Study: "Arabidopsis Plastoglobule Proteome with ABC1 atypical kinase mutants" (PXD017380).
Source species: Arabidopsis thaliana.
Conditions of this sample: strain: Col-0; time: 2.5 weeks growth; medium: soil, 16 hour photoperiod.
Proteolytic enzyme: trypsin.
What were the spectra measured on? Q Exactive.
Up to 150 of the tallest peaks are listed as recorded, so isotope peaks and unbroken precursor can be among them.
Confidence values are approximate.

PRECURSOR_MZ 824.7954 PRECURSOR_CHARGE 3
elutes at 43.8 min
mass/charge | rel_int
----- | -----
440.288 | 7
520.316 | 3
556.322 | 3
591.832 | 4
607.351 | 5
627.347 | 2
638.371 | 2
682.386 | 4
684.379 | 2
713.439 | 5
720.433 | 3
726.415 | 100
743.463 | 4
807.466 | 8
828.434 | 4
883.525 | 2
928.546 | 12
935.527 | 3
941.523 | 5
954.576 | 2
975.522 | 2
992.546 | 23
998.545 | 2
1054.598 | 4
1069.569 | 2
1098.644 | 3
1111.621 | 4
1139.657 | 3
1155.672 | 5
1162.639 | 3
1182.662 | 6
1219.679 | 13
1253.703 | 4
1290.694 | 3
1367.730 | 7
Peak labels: 520.316 is y4; 607.351 is y5; 720.433 is y6; 807.466 is y7; 935.527 is y8; 992.546 is y9; 1162.639 is y11; 1219.679 is y12; 1290.694 is y13; 828.434 is b9; 941.523 is b10; 1054.598 is b11; 1111.621 is b12; 556.322 is b12^2; 1182.662 is b13; 591.832 is b13^2; 1253.703 is b14; 627.347 is b14^2; 1367.730 is b16; 684.379 is b16^2; 743.463 is y7-64; 928.546 is y9-64; 975.522 is y9-17; 1155.672 is y12-64
First choice: GGNPGFKVAILGAAGGIGQSLSLLM(ox)K (very high, 99%)
PTMs: oxidation on M25 | Theoretical neutral mass: 2471.3570 Da | Mass error: +3.0 ppm | Share of listed intensity explained: 50% | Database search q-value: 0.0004 | Order not shown by the fragments: G1-A9, L23-K26